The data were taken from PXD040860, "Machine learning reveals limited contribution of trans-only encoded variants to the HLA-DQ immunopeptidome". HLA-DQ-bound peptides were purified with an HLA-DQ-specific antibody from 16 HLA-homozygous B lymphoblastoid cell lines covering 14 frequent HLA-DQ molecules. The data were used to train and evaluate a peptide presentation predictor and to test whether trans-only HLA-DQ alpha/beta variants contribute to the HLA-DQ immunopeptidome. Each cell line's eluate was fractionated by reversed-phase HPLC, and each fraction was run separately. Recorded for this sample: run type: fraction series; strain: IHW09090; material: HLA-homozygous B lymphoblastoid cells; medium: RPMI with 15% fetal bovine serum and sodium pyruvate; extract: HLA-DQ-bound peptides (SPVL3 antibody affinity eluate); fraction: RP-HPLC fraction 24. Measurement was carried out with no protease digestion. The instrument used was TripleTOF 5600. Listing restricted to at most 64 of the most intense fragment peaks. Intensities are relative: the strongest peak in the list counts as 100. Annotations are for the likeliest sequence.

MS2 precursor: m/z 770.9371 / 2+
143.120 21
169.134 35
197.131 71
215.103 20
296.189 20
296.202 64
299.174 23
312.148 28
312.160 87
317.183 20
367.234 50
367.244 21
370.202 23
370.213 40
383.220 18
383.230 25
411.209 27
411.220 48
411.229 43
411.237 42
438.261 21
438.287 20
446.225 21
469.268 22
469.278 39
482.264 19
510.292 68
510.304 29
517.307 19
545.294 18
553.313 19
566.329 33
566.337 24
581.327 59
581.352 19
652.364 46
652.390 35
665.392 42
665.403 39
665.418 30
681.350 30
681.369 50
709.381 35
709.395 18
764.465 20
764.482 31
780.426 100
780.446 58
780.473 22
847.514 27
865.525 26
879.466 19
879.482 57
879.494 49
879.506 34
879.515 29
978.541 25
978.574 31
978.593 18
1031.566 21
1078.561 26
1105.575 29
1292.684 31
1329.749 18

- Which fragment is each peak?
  {"y12": 1031.566, "b2 +VD": 215.103, "b3 +P": 312.160, "b4 +V": 411.220, "b5 +V": 510.292, "b6 +A": 581.327, "b7 +A": 652.364, "b8 +G": 709.381, "b9 +A": 780.426, "b10 +V": 879.494, "b11 +V": 978.574, "y6-H2O": 545.294, "b15-H2O": 1292.684, "a4": 383.230, "int(VAAG)": 299.174, "int(PVVA)": 367.234}

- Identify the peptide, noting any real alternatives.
  VDPVVAAGAVVTSSGIV
Reliability: 99%

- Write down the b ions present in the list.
  b2, b3, b4, b5, b6, b7, b8, b9, b10 and b11.